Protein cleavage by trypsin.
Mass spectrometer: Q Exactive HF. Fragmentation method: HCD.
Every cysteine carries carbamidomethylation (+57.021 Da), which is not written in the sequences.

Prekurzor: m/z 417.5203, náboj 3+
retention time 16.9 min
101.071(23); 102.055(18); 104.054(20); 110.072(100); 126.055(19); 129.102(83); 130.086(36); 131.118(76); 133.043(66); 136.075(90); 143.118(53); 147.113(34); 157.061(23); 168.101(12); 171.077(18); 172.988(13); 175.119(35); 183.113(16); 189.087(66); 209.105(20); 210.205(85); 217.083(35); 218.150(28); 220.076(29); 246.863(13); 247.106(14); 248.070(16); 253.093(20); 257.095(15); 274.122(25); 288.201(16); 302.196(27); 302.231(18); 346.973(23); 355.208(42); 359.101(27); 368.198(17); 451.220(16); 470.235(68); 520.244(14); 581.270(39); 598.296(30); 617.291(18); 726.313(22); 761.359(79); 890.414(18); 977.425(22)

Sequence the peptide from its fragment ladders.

At charge 3+, a precursor m/z of 417.5203 gives a neutral mass of 1249.539 Da.

Reading the y ions from the C-terminus, with water plus a proton (19.018) as the start:
y1 147.113: +128.095 = K
y2 218.150: +71.037 = A
y3 355.208: +137.058 = H
y4 470.235: +115.027 = D
y5 598.296: +128.061 = Q
y6 761.359: +163.063 = Y
y8 977.425: +216.066 = tentatively D + T, or E + S, order unknown
Final y -> MH+: 273.12 = tentatively C(+57.02) + L/I, or S + W, order unknown

So far the sequence reads [273.12][216.066]YQDHAK, with masses in place of the unread parts.

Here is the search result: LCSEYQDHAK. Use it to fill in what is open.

The gap of 273.12 is LC(cam), calculated 273.115.
The gap of 216.066 is SE, calculated 216.075.
The whole peptide comes to 1249.540 Da, against 1249.539 measured.

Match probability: 0.99
Explained peaks: Imm-Q (101.071) | Imm-E (102.055) | Imm-H (110.072) | y1-H2O+ (129.102) | y1-NH3+ (130.086) | Imm-C(cam) (133.043) | Imm-Y (136.075) | y1+ (147.113) | y2+ (218.150) | b2+ (274.122) | y3+ (355.208) | y4+ (470.235) | y5-NH3+ (581.270) | y5+ (598.296) | y6+ (761.359) | y8+ (977.425)